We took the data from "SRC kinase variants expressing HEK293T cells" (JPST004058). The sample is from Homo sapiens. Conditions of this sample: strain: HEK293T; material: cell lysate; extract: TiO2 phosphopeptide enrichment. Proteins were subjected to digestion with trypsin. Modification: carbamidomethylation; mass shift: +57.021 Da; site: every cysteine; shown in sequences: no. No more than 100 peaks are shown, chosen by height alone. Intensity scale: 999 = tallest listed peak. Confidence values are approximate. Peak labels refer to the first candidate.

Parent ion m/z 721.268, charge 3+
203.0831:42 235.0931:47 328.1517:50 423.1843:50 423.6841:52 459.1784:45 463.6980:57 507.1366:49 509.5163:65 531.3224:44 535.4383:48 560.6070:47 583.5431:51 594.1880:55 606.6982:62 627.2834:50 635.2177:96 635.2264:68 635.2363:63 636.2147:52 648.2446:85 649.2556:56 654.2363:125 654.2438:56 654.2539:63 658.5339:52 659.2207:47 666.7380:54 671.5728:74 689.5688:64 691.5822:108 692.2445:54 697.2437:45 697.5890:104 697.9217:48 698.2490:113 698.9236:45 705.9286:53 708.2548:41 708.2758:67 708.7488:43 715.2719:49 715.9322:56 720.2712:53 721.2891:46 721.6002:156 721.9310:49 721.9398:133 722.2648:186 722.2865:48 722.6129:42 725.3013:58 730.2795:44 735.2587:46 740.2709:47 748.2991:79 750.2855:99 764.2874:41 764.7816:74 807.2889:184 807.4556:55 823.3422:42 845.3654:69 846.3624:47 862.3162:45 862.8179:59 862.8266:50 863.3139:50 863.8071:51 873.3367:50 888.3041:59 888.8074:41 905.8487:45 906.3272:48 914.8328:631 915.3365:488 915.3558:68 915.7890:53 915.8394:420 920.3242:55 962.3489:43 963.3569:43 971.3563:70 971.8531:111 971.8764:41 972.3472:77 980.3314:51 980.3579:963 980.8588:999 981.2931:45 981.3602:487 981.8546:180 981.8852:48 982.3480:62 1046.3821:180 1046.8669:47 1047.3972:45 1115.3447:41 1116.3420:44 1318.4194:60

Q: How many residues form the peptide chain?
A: Length: 17 residues.

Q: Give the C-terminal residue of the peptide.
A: K, that is, lysine.

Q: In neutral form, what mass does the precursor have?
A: 2160.782 Da. Working: subtract the proton mass 1.00728 from the m/z, then multiply by 3.

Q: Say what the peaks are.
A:
ion	m/z
y4	635.2264
y5 +I	748.2991
y6 +P	845.3654
y6^2	423.1843
y9^2 +EY(+79.97)D	666.7380
y10^2 +H	735.2587
y12^2 +SG	807.2889
y14^2 +SQ	914.8328
y15^2 +M	980.3579
y16^3 +M	697.5890
b2 +AM	203.0831
b11^2	659.2207
b13^2 +PI	764.2874
y13-18^2	862.3162
y13-17^2	862.8179
y14-18^2	905.8487
y14-17^2	906.3272
y15-18^2	971.3563
y15-17^2	971.8531
precursor-18^3	715.2719
y6^2 iso1	423.6841
y16^3 iso1	697.9217
y6 iso1	846.3624
y13-17^2 iso1	863.3139
y14^2 iso1	915.3365
y14^2 iso2	915.8394
y15-17^2 iso1	972.3472
y15^2 iso1	980.8588
y15^2 iso2	981.3602
y15^2 iso3	981.8546

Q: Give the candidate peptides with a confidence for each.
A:
1) AMMSQSGHEY(+79.97)DPINY(+79.97)MK | 99%